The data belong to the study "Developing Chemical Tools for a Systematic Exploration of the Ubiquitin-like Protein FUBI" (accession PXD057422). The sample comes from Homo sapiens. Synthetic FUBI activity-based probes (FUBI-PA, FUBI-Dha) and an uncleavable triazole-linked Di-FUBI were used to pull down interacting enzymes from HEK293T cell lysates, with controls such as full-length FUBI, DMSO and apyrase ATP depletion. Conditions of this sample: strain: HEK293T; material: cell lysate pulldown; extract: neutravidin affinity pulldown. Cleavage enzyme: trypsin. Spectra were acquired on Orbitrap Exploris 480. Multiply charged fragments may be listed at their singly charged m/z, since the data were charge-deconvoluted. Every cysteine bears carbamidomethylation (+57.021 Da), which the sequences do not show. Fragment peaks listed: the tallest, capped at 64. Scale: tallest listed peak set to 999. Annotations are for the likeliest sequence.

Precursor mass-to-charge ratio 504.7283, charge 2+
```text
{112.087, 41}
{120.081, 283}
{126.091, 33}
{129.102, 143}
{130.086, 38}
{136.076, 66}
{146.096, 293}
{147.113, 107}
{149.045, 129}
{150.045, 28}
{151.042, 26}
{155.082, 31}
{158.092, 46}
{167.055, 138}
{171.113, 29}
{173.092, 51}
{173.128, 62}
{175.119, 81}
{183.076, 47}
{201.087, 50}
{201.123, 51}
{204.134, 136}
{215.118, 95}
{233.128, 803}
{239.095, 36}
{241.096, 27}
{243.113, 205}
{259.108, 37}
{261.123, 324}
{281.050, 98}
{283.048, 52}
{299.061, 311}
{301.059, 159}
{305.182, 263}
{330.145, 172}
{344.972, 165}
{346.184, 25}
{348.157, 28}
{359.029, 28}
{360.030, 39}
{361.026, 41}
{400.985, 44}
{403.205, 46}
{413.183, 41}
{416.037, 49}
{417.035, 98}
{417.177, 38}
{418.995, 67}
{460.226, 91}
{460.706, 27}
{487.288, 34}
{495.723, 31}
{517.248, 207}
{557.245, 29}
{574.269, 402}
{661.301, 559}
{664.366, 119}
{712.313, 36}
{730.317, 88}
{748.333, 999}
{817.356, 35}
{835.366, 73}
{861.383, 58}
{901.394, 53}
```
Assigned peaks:
112.09 R-NH3 immonium
120.08 F immonium
146.10 a1
158.09 y1-NH3
175.12 y1
233.13 a2
243.11 b2-H2O
259.11 SGGG internal
261.12 b2
330.15 b3-H2O
346.18 y4
348.16 b3
403.21 y5
417.18 b4-H2O
460.23 y6
495.72 parent-H2O 2+
517.25 y7
557.25 y8-NH3
574.27 y8
661.30 y9
730.32 y10-H2O
748.33 y10
817.36 y11-H2O
835.37 y11
Sequence: [Delta:H(2)C(2)]-FSSSGGGGGGGR - high
Modifications: an acetaldehyde adduct on the N-terminus; Mass error: -0.0 ppm; Matched intensity: 61%; Backbone bonds with an ion: 9 of 11; Protein's organism: Homo sapiens